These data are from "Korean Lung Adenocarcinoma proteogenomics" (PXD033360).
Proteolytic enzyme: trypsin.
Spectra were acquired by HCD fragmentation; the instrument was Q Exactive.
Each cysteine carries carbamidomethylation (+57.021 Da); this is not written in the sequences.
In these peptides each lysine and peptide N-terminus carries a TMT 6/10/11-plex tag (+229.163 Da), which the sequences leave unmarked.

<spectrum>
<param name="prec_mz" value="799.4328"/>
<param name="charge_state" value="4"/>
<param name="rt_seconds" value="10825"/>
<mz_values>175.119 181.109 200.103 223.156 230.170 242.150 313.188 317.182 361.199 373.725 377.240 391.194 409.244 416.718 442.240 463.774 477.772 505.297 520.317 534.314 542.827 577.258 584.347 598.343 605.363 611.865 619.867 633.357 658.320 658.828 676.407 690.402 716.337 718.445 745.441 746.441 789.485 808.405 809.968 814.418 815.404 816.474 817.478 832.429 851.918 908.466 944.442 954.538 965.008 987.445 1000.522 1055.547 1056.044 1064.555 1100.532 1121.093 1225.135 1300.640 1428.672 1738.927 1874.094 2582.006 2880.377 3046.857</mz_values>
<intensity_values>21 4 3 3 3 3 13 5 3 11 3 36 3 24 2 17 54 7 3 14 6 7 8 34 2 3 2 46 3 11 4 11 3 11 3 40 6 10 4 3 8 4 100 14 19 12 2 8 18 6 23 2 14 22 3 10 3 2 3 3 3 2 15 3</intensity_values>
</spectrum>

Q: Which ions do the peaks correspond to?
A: 175.119 (y1 +R); 391.194 (y3 +SE); 577.258 (y5 +AD); 832.429 (y7 +VR); 416.718 (y7 2+); 658.828 (y12 2+); 808.405 (y15 2+ +GIE); 851.918 (y16 2+ +S); 908.466 (y17 2+ +I); 965.008 (y18 2+ +L); 1000.522 (y19 2+ +A); 1064.555 (y20 2+ +Q); 1121.093 (y21 2+ +I); 1225.135 (y23 2+ +AH); 377.240 (b1 +F); 505.297 (b3 +GA); 633.357 (b4 +Q); 746.441 (b5 +L); 817.478 (b6 +A); 954.538 (b7 +H); 477.772 (b7 2+); 534.314 (b8 2+ +I); 598.343 (b9 2+ +Q); 690.402 (b11 2+ +AL); 716.337 (y6-NH3); 814.418 (y7-H2O); 815.404 (y7-NH3); 987.445 (y9-NH3); 1100.532 (y10-NH3); 1428.672 (y13-NH3); 1055.547 (y20-H2O 2+); 1056.044 (y20-NH3 2+); 809.968 (b14-H2O 2+); 605.363 (a4); 718.445 (a5); 789.485 (a6); 200.103 (AQ internal); 242.150 (QL internal); 313.188 (AQL internal); 442.240 (DVRA internal); 230.170 (cleaved tag)

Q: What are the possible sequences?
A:
- FGAQLAHIQALISGIEAQLGDVRADSER (confidence 99%)

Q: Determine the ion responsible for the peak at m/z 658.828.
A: m/z 658.828 corresponds to y12 2+, i.e. the last 12 residues (AQLGDVRADSER), charge 2+.